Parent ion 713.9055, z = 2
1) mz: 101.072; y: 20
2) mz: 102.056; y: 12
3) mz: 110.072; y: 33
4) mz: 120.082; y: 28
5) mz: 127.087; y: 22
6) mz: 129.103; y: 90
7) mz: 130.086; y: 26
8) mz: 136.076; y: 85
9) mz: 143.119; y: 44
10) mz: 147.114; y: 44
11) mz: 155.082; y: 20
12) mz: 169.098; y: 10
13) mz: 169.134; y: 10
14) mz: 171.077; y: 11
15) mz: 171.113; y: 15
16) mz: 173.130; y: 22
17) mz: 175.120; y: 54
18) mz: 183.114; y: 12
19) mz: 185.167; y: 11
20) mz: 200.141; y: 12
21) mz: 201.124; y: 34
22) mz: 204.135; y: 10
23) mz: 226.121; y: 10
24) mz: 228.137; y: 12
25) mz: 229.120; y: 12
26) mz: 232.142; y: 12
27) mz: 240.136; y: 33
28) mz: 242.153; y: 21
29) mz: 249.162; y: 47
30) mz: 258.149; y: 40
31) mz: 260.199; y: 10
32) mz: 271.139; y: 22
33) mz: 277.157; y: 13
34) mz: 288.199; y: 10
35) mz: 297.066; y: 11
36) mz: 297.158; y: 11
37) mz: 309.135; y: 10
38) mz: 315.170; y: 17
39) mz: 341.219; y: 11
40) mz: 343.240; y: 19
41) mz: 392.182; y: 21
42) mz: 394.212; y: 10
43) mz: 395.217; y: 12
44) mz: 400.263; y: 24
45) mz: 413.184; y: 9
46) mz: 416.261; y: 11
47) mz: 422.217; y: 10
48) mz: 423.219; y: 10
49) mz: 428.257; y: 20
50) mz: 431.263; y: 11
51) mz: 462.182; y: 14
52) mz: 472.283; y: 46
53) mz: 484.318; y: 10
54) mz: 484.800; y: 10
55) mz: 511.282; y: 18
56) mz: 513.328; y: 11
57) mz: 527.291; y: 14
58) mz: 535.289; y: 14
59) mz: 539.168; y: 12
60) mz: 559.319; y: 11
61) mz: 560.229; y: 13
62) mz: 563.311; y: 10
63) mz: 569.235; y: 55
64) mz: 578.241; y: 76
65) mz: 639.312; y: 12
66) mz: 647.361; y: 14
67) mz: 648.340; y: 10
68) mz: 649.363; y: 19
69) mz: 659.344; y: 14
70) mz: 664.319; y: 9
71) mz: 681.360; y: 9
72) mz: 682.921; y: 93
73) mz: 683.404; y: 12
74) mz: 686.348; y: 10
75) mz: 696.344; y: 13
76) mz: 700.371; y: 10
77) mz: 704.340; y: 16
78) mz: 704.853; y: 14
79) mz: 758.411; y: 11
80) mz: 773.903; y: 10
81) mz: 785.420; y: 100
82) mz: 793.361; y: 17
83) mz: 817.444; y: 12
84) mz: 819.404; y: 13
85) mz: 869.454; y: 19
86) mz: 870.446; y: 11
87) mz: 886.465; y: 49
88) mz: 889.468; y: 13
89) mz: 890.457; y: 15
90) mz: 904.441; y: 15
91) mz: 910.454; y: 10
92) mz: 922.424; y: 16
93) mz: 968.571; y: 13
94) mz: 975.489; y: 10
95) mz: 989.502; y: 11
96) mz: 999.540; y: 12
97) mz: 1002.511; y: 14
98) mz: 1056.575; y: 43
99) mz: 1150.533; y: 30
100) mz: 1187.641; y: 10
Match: ISGLGLTPEQK(fo)QK (0.90)
Theoretical neutral mass: 1425.7827 Da
Precursor mass error: +9.6 ppm
Explained intensity: 31%
Backbone bonds with an ion: 9 of 12
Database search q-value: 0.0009
Protein: Apoptosis-inducing factor 1, mitochondrial (AIFM1, O95831)
Protein positions: 99-111
Protein's organism: Homo sapiens
Ions assigned: 101.072 = imm. Q; 102.056 = imm. E; 129.103 = y1-H2O; 130.086 = y1-NH3; 147.114 = y1; 173.130 = a2; 183.114 = b2-H2O; 201.124 = b2; 228.137 = internal GLG; 240.136 = b3-H2O; 258.149 = b3; 315.170 = internal SGLG; 341.219 = internal GLGL; 428.257 = b5; 431.263 = y3; 559.319 = y4; 639.312 = internal PEQK(fo)Q; 785.420 = y6; 869.454 = y7-NH3; 886.465 = y7; 999.540 = y8; 1056.575 = y9

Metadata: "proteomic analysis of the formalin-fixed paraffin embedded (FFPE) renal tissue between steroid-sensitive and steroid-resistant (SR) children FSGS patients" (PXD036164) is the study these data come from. The sample was prepared from Homo sapiens. Conditions of this sample: material: kidney biopsy, formalin-fixed paraffin-embedded; clinical group: focal segmental glomerulosclerosis (children). Proteins were cut into peptides with trypsin. Recorded with HCD fragmentation (instrument: Q Exactive HF).